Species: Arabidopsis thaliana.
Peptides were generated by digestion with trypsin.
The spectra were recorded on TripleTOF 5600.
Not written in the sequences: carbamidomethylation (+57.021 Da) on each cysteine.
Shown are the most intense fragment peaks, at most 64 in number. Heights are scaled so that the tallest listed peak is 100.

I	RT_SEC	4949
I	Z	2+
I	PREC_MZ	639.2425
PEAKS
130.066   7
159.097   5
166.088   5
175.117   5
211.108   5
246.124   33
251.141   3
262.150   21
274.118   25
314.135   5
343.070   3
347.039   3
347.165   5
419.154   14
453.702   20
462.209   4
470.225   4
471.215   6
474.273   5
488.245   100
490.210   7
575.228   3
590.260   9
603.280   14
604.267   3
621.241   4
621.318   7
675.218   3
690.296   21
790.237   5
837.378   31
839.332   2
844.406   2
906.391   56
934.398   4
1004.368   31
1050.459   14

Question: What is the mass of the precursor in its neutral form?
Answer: Taking the proton mass 1.00728 off the m/z and then multiplying by 2 gives 1276.470 Da.

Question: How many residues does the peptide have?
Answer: Its length is 10 residues.

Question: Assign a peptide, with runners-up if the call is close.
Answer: SWS(+79.97)FSDPESR
Assignment confidence: 99%

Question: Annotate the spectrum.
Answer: 175.117 [y1+]; 246.124 [a2+]; 262.150 [y2+]; 274.118 [b2+]; 314.135 [int PES]; 453.702 [y8-H3PO4++]; 471.215 [y4-NH3+]; 488.245 [y4+]; 490.210 [b4-H3PO4+]; 590.260 [precursor-H3PO4++]; 603.280 [y5+]; 675.218 [b5+]; 690.296 [y6+]; 790.237 [b6+]; 837.378 [y7+]; 906.391 [y8-H3PO4+]; 1004.368 [y8+]

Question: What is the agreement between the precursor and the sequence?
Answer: The deviation from the calculated m/z of 639.2454 is -4.5 ppm.

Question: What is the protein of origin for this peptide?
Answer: Uncharacterized protein (At3g13910, A0A1I9LQ26), residues 58 to 67 (not unique: other genes encoding it, 1).